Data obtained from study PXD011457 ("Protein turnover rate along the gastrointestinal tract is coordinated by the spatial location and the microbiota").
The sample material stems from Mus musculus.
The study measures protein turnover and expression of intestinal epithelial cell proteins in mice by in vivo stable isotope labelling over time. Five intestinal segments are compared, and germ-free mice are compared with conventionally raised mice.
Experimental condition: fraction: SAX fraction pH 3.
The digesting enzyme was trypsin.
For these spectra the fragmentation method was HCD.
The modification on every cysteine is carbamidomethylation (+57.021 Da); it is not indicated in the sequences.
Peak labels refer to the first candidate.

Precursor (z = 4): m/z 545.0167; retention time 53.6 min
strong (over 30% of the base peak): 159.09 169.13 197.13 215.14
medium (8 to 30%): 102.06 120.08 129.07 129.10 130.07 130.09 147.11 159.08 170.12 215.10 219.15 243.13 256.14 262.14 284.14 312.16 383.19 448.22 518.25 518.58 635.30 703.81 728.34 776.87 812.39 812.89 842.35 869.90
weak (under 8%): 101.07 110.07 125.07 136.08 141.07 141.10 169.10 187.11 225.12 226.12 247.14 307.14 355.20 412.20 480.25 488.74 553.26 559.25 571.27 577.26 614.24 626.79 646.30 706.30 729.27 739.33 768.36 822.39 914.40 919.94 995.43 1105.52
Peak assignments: 147.11 [y1] | 262.14 [y2] | 448.22 [y3] | 577.26 [y4] | 706.30 [y5] | 914.40 [y7] | 571.27 [y9++] | 635.30 [y10++] | 728.34 [y11++] | 776.87 [y12++] | 518.25 [y12+++] | 812.39 [y13++] | 869.90 [y14++] | 243.13 [b2] | 129.10 [y1-H2O] | 130.09 [y1-NH3] | 559.25 [y4-H2O] | 626.79 [y10-NH3++] | 768.36 [y12-NH3++] | 225.12 [b2-H2O] | 102.06 [a1] | 215.14 [a2] | 141.10 [int. AP-CO] | 169.10 [int. AP] | 169.13 [int. PV-CO] | 187.11 [int. VD-CO] | 197.13 [int. PV] | 215.10 [int. VD] | 256.14 [int. PW-CO] | 284.14 [int. PW] | 312.16 [int. PVD] | 383.19 [int. PVDA] | 412.20 [int. PWQ] | 480.25 [int. PVDAP] | 101.07 [immonium Q] | 110.07 [immonium H] | 159.09 [immonium W] | 518.58 [y12+++ isotope] | 812.89 [y13++ isotope]
Candidates, best first:
* EIPVDAPWQARHAEEWDK	0.99
Mods: none
Formula: C98H141N27O30
Monoisotopic mass: 2176.0338 Da
Share of listed intensity explained: 78%
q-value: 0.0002
Organism: Mus musculus
Measured neutral mass: 2176.038 Da